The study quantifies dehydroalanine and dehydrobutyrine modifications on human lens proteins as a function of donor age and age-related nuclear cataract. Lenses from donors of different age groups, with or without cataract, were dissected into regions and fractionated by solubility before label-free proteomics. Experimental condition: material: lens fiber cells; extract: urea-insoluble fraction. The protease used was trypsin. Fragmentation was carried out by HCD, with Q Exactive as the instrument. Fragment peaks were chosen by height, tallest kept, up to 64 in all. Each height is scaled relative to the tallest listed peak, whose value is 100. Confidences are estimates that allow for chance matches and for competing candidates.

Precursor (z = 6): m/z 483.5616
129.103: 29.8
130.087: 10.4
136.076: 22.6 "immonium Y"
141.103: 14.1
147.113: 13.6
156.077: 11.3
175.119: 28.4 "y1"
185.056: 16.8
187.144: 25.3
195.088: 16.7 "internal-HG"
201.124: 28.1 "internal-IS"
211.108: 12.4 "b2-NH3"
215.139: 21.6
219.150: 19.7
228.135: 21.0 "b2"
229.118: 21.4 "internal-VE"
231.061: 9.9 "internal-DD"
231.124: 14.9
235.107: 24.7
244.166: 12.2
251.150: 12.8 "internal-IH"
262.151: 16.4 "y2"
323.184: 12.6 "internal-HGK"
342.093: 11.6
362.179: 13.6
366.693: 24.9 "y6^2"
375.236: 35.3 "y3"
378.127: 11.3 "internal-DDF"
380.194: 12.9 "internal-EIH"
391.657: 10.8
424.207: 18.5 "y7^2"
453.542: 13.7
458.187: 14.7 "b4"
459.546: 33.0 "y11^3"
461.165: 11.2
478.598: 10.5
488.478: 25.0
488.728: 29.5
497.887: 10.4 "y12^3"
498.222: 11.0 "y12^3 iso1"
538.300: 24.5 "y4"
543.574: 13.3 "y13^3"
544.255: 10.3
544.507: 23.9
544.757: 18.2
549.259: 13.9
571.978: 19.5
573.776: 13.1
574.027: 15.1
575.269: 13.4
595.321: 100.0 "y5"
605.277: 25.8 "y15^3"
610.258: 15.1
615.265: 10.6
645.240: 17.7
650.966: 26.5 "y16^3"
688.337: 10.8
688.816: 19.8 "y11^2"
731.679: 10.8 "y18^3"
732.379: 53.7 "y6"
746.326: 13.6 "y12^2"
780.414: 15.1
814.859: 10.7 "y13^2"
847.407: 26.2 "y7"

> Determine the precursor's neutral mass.
2895.326 Da; that is (m/z − 1.00728) times 6.

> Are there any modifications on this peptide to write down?
Yes, it is modified: deamidation on N13 and deamidation on Q16.

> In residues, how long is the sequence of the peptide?
24 residues long.

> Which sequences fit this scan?
VQDDFVEIHGKHN(+0.98)ERQ(+0.98)DDHGYISR [0.95]

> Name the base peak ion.
m/z 595.321 is labelled y5, which refers to the last 5 residues (GYISR), charge 1+.